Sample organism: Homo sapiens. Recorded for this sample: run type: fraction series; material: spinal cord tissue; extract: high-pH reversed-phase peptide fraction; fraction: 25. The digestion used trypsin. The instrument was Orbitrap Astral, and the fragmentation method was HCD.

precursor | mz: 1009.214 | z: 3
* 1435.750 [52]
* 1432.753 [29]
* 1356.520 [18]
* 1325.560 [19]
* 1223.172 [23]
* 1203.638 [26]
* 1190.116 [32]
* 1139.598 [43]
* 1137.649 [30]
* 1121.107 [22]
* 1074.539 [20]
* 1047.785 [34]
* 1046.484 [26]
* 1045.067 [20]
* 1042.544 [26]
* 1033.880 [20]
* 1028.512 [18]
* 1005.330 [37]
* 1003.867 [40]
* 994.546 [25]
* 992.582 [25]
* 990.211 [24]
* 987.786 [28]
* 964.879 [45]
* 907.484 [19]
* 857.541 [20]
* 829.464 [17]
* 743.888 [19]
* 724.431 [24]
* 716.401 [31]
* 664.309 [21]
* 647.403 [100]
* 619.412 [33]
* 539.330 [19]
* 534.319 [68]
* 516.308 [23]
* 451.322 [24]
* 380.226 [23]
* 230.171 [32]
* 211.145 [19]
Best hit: [TMTpro]-TQIPILTYQGGSVEAAQAFLC[Carbamidomethyl]K[TMTpro] with a sodium ion in place of a proton (+21.982 Da); the site is not settled (confidence 0.40)
Neutral mass: 3024.620 Da
Peak labels:
- y1, 451.322
- b2-H2O, 516.308
- b2, 534.319
- a3, 619.412
- b3, 647.403
- int PILTYQ, 716.401
- y3, 724.431
- b5, 857.541
- y16++, 1028.512
- y19++, 1190.116